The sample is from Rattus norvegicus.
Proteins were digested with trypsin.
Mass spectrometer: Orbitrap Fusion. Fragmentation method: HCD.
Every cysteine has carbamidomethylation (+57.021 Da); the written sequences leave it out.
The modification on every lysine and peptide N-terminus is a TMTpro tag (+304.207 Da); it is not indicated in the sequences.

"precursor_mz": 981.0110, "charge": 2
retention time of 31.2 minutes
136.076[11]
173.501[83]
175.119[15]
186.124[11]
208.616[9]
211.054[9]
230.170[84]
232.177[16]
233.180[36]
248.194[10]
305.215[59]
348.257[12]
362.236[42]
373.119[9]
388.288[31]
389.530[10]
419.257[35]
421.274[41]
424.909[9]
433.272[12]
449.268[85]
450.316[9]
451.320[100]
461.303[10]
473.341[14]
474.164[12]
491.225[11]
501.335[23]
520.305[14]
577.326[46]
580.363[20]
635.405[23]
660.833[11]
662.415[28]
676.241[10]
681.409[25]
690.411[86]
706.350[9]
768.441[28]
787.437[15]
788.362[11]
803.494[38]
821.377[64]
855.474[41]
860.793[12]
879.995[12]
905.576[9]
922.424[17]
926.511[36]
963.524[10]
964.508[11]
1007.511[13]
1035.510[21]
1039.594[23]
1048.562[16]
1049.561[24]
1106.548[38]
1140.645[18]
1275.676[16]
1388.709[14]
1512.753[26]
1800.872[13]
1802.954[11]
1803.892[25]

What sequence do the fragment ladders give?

With a charge of 2+, the precursor at m/z 981.0110 amounts to 1960.007 Da as a neutral molecule.

Reading the y ions from the C-terminus, with water plus a proton (19.018) as the start:
y1 451.320: +432.302 = K(+304.21)
y2 580.363: +129.043 = E
y3 681.409: +101.046 = T
y4 768.441: +87.032 = S
y5 855.474: +87.033 = S
y6 926.511: +71.037 = A
y7 1039.594: +113.083 = L/I
y8 1140.645: +101.051 = T
y? 1512.753: +372.108 = unidentified residues
Spacing between the final y ion and MH+: 448.26 = a mass that would fit G + S, after taking off the terminal +304.21

b ladder as read from the N-terminus, with a proton (1.007) as the base:
b1 362.236: +361.229 = G with the terminal +304.21
b2 449.268: +87.032 = S
b4 706.350: +257.082 = a mass that would fit C(+57.02) + P, or E + Q
b5 821.377: +115.027 = D
b6 922.424: +101.047 = T
b7 1035.510: +113.086 = L/I
b8 1106.548: +71.038 = A

That gives GS[257.082 Da]DTLASSTEK; these steps do not settle the rest. Leu and Ile weigh the same, so both are written L.

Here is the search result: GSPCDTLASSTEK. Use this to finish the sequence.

PC(+57.02) weighs 257.083, for the gap of 257.082.
The peptide's calculated mass is 1960.007 Da.

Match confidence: very high
Peaks accounted for:
451.320: y1
580.363: y2
681.409: y3
768.441: y4
855.474: y5
926.511: y6
1039.594: y7
520.305: y7(2+)
1140.645: y8
1512.753: y11
362.236: b1
449.268: b2
706.350: b4
821.377: b5
922.424: b6
1035.510: b7
1106.548: b8
421.274: a2
1007.511: a7
373.119: int. PCD
474.164: int. PCDT
305.215: whole tag